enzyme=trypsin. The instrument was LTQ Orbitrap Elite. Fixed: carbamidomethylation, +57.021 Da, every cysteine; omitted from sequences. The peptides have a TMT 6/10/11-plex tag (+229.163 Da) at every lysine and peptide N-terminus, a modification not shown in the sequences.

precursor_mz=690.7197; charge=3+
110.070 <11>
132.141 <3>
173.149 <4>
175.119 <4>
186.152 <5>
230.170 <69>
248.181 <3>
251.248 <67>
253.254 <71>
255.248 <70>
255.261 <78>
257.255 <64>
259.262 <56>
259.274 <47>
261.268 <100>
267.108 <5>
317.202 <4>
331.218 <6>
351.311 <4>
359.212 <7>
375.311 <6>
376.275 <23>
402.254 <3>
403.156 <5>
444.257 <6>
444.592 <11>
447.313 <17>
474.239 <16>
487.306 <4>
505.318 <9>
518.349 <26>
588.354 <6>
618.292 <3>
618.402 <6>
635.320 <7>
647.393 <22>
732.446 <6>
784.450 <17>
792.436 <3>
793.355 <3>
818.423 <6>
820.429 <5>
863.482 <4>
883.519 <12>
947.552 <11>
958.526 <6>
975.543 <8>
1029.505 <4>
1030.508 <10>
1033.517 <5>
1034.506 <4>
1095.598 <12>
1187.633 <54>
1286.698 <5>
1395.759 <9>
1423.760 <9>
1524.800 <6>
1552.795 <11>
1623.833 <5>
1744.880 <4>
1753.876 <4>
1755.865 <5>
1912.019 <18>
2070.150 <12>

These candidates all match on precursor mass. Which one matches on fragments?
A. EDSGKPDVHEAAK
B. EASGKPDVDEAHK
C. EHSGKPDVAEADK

A - EDSGKPDVHEAAK. Matched b and y fragment ions: 16 for A, 2 for B and 2 for C.

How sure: 0.99
Fragment matches: intact tag (230.17), b7 (1187.63), y3 (518.35), y1 (376.28), y4 (647.39), y2 (447.31), y5 (784.45), b2 (474.24), y6 (883.52), y8 (1095.60), p (2070.15), b10 (1552.80), a5 (947.55), immonium H (110.07), a9 (1395.76), b9 (1423.76), b5 (975.54), b1 (359.21), b5-17 (958.53), a10 (1524.80), a1 (331.22), b8 (1286.70), b11 (1623.83), b4 (618.29)